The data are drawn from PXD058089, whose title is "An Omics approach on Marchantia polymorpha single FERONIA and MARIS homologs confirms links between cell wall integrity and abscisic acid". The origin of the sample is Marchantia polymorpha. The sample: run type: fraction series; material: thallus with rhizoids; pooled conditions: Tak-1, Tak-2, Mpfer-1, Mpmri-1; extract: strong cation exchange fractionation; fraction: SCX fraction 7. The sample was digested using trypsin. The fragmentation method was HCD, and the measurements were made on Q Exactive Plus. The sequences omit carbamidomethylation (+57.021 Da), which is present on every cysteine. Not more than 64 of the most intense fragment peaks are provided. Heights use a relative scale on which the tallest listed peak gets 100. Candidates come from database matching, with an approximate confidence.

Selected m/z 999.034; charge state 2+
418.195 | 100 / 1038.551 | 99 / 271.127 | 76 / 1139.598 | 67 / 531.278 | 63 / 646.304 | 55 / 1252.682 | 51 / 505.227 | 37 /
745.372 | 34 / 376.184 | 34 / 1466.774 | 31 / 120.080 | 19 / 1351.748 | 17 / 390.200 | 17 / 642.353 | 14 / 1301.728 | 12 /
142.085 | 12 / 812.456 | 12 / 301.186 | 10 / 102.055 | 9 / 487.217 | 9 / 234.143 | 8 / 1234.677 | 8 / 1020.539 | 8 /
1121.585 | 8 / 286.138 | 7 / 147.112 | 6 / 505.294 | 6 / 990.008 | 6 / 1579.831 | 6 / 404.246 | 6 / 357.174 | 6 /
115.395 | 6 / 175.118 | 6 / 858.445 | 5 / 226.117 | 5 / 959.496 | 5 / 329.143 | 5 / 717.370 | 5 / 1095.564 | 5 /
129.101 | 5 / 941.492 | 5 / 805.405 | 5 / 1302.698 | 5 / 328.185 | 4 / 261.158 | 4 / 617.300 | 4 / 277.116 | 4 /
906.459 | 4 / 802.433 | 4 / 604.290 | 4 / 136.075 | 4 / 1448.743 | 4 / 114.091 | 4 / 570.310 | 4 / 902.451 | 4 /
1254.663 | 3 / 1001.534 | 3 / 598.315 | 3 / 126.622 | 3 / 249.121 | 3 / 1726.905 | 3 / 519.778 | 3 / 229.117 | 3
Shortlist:
1. (ac)-VEFLDVLTPEGLHTGLSK, 0.99
Modified residues: acetylation on the N-terminus
Monoisotopic mass: 1996.0517 Da
Share of listed intensity explained: 85%
Bond coverage: 15 of 17
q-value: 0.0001
Ion assignments:
* 418.195 = b3
* 1038.551 = y10
* 271.127 = b2
* 1139.598 = y11
* 531.278 = b4
* 646.304 = b5
* 1252.682 = y12
* 505.227 = internal-EFLD
* 745.372 = b6
* 376.184 = internal-FLD
* 1466.774 = y14
* 120.080 = imm F
* 1351.748 = y13
* 390.200 = a3
* 642.353 = y6
* 142.085 = b1
* 812.456 = y8
* 102.055 = imm E
* 234.143 = y2
* 1234.677 = y12-H2O
* 1020.539 = y10-H2O
* 1121.585 = y11-H2O
* 147.112 = y1
* 505.294 = y5
* 404.246 = y4
* 959.496 = b8
* 129.101 = y1-H2O
* 941.492 = y9
* 328.185 = internal-LDV
* 261.158 = internal-FL
* 277.116 = internal-EF
* 114.091 = a1
* 249.121 = internal-EF-CO
* 519.778 = y10++
* 229.117 = internal-LD